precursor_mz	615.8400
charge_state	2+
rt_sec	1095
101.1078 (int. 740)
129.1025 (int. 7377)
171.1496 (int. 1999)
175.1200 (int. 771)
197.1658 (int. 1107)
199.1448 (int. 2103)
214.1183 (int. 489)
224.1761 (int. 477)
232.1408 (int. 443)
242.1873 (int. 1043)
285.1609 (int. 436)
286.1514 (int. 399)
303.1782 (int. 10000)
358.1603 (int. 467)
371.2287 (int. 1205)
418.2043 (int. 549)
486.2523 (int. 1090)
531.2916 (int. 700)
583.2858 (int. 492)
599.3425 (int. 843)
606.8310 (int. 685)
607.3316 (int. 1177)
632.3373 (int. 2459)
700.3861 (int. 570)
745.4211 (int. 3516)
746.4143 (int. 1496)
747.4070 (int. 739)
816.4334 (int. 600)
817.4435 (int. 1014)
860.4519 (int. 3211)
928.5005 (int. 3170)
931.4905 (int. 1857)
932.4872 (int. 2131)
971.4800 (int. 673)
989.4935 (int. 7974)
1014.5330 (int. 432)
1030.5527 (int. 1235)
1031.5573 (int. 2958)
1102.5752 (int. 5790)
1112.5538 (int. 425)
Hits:
1. KLEDLTIDQR - 0.99
PTMs: none
Mass error: +3.2 ppm
Backbone bonds with an ion: 9 of 9
Protein: tRNA pseudouridine synthase Pus10 (pus10, Q6M124)
Observed mass: 1229.665 Da
Ion assignments: 303.1782 y2; 989.4935 y8; 1102.5752 y9; 745.4211 y6; 860.4519 y7; 928.5005 b8; 632.3373 y5; 371.2287 b3; 607.3316 precursor-NH3 2+; 486.2523 b4; 242.1873 b2; 599.3425 b5; 175.1200 y1; 101.1078 a1; 531.2916 y4; 606.8310 precursor-H2O 2+; 971.4800 y8-H2O; 700.3861 b6; 418.2043 y3; 224.1761 b2-H2O; 358.1603 internal LED; 286.1514 y2-NH3

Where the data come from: Species in the dataset: Nitratidesulfovibrio vulgaris str. Hildenborough and Methanococcus maripaludis S2. Conditions of this sample: treatment: monoculture; material: whole cells; medium: CCMA medium, anaerobic, 37 °C; time: stationary phase. The proteins were cleaved with trypsin. The mass spectrometer used was Orbitrap Exploris 480, with HCD as the fragmentation method.